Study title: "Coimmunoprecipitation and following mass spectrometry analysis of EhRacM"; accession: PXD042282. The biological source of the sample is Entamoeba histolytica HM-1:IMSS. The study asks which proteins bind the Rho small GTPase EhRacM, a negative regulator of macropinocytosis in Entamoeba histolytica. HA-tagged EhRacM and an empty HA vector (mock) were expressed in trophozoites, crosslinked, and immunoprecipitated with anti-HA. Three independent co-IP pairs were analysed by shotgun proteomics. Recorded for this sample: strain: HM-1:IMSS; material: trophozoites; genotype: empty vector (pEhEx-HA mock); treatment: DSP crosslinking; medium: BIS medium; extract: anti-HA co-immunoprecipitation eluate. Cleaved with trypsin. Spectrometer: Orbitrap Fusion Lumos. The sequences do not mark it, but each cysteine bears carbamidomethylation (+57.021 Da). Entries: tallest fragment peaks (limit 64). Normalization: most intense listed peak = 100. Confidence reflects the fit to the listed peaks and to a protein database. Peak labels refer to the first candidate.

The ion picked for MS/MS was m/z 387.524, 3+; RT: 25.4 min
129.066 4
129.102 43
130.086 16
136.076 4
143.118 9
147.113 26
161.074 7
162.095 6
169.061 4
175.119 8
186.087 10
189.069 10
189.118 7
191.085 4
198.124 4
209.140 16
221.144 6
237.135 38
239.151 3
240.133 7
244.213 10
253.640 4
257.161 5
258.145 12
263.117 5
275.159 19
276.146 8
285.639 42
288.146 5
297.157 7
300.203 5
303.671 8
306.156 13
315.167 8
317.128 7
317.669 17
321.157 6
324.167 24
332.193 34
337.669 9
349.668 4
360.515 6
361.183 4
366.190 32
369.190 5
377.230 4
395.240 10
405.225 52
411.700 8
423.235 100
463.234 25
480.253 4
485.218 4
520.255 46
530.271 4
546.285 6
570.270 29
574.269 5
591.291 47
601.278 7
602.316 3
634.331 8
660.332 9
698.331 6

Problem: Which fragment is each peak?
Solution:
147.11,y1+
332.19,y3+
463.23,y4+
520.26,y5+
591.29,y6+
237.14,b2+
324.17,b3+
423.24,b4+
570.27,b5+
285.64,b5++
321.16,b6++
698.33,b7+
349.67,b7++
129.10,y1-H2O+
130.09,y1-NH3+
257.16,y2-H2O+
258.15,y2-NH3+
315.17,y3-NH3+
574.27,y6-NH3+
306.16,b3-H2O+
405.23,b4-H2O+
634.33,b7-CH4SO+
209.14,a2+
395.24,a4+
366.19,prec-CH4SO+++
129.07,AG internal
161.07,GM-CO internal
186.09,GQ internal
189.07,GM internal
317.13,MGQ internal

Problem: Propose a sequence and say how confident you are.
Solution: HVSVM[Oxidation]AGMGQK (almost certain)

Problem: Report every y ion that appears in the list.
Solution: y1, y3, y4, y5 and y6.

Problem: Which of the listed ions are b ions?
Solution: b2, b3, b4, b5, b6 and b7.

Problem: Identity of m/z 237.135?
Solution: The annotation at m/z 237.135 is b2+, which stands for the first 2 residues (HV), charge 1+.